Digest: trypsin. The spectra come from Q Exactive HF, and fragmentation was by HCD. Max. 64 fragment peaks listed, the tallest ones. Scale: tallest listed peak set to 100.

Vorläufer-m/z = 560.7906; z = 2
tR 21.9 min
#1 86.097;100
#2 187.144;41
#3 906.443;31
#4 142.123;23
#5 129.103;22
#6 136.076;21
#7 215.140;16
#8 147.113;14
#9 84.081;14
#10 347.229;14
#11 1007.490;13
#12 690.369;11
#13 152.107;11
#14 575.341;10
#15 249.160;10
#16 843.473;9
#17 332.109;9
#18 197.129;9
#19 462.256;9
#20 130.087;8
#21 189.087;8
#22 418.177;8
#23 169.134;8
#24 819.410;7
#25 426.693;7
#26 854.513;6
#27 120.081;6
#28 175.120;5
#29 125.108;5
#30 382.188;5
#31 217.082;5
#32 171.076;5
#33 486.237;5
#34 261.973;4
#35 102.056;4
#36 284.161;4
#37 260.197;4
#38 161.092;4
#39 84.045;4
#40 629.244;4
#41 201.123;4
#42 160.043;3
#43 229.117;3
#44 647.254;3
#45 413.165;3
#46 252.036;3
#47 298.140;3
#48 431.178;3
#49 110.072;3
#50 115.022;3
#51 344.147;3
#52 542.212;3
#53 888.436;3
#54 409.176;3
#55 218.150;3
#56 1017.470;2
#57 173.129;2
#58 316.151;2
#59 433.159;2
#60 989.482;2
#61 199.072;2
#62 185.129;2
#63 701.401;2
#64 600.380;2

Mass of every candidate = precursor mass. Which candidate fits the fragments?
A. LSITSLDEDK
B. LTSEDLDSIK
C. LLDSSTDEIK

Candidate B. In terms of matched b and y ions, the counts are 3 for A, 10 for B and 3 for C.

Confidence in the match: 0.99
Fragment ions: 147.113 y1 +K, 260.197 y2 +I, 347.229 y3 +S, 462.256 y4 +D, 575.341 y5 +L, 690.369 y6 +D, 819.410 y7 +E, 906.443 y8 +S, 1007.490 y9 +T, 215.140 b2 +LT, 129.103 y1-H2O, 130.087 y1-NH3, 888.436 y8-H2O, 989.482 y9-H2O, 197.129 b2-H2O, 284.161 b3-H2O, 187.144 a2, 161.092 int TS-CO, 171.076 int TS-H2O, 173.129 int SI-CO, 189.087 int TS, 199.072 int SE-H2O, 201.123 int SI, 217.082 int SE, 229.117 int DL, 298.140 int LDS-H2O, 316.151 int LDS, 332.109 int SED, 344.147 int DLD, 431.178 int DLDS, 433.159 int TSED, 84.045 Imm-E-H2O, 84.081 Imm-K-NH3, 86.097 Imm-L/I, 102.056 Imm-E